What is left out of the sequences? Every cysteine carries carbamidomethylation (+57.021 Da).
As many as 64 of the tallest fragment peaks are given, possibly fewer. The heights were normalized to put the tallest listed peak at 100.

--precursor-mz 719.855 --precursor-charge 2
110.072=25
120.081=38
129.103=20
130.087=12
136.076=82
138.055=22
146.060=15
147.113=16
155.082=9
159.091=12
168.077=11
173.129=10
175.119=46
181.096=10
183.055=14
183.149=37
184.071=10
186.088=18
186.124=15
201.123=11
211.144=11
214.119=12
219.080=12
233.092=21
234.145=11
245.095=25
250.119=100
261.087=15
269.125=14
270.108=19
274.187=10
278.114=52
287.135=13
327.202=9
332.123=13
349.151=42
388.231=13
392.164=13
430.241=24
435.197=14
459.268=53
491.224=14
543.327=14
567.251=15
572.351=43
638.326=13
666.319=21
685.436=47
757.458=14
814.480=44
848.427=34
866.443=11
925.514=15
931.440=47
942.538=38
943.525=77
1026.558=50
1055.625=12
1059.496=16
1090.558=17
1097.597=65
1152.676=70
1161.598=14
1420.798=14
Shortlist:
1. NYAM[+15.9949]EELIANVR	0.99
Modified residues: oxidation on M4
Chemical formula: C61H99N17O21S
Calculated mass: 1437.6922 Da
Explained intensity: 52%
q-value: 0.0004
Order taken from the database: N1-Y2
Assigned peaks: immonium Y (136.076), y1 (175.119), internal AN (186.088), internal NV-CO (186.124), internal NV (214.119), internal AM[+15.9949] (219.080), a2 (250.119), b2-NH3 (261.087), y2 (274.187), b2 (278.114), b3-NH3 (332.123), b3 (349.151), y3 (388.231), y4 (459.268), y5 (572.351), y6 (685.436), y7 (814.480), y8-H2O (925.514), y8 (943.525), y9-CH4SO (1026.558), y9 (1090.558), y10-CH4SO (1097.597), y10 (1161.598)

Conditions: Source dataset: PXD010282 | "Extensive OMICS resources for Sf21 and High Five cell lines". Organisms in this study: Spodoptera frugiperda and Trichoplusia ni. Sample details: strain: Sf21; material: cells; extract: tryptic peptides, high pH reversed-phase prefractionated; method: MaxQuant Andromeda peak list, HCD FTMS. Protein cleavage by trypsin. Peaks come from MaxQuant's processed lists, in which most multiply charged fragments are given as 1+.